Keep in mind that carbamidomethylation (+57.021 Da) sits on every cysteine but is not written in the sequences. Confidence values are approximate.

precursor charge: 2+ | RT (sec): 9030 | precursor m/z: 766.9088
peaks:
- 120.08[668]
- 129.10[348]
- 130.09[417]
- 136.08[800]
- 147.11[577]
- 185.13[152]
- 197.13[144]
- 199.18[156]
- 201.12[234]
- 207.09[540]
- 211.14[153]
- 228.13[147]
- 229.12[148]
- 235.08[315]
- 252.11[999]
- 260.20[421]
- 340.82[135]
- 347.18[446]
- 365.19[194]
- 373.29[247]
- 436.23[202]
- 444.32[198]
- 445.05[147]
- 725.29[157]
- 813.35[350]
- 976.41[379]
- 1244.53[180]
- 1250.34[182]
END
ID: HNLAFDDYLALLK [0.99]
Calculated monoisotopic mass: 1531.8035 Da
Mass error: -0.3 ppm
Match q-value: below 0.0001
Protein match: TDP-N-acetylfucosamine:lipid II N-acetylfucosaminyltransferase (wecF, B4F1W6)
Protein positions: 252-264
Taxon: Proteus mirabilis
Measured neutral mass: 1531.803 Da
Identified fragments:
147.11 → y1+
260.20 → y2+
373.29 → y3+
444.32 → y4+
252.11 → b2+
365.19 → b3+
436.23 → b4+
813.35 → b7+
976.41 → b8+
129.10 → y1-H2O+
130.09 → y1-NH3+
235.08 → b2-NH3+
347.18 → b3-H2O+
185.13 → LA internal
228.13 → NL internal
120.08 → immonium F
136.08 → immonium Y

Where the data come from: Species in the dataset: Candida albicans and Proteus mirabilis HI4320. Sample details: strain: HI4320; medium: KBM cell culture medium; treatment: none (unconditioned medium); time: 5 h. Peptides were generated by digestion with trypsin. Data were collected on Q Exactive HF.